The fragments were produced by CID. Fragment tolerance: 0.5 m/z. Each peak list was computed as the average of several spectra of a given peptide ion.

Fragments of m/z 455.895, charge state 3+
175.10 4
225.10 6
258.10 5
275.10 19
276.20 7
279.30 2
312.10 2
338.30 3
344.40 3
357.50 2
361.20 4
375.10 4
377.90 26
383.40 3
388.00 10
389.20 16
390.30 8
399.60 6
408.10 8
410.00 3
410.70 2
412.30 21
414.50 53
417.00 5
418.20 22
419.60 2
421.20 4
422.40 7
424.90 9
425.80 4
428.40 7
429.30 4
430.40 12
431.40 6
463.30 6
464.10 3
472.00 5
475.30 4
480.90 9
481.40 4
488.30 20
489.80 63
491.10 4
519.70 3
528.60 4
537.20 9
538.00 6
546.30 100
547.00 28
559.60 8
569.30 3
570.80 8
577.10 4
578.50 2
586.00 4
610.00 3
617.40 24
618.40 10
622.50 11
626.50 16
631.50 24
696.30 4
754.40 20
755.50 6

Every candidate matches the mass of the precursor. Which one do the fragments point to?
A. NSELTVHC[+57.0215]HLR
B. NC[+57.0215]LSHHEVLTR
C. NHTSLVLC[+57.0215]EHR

Candidate B. In terms of matched b and y ions, the counts are 4 for A, 14 for B and 7 for C.

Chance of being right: 0.99
Ion assignments: 546.30 is y9++, 489.80 is y8++, 377.90 is y6++, 617.40 is y5 or y10-H2O++, 418.20 is y10+++, 754.40 is y6, 488.30 is y4, 275.10 is b2, 626.50 is y10++, 389.20 is y3, 388.00 is b3, 480.90 is y8-H2O++ or b8-NH3++, 755.50 is y6 isotope, 375.10 is b6++, 175.10 is y1, 475.30 is b4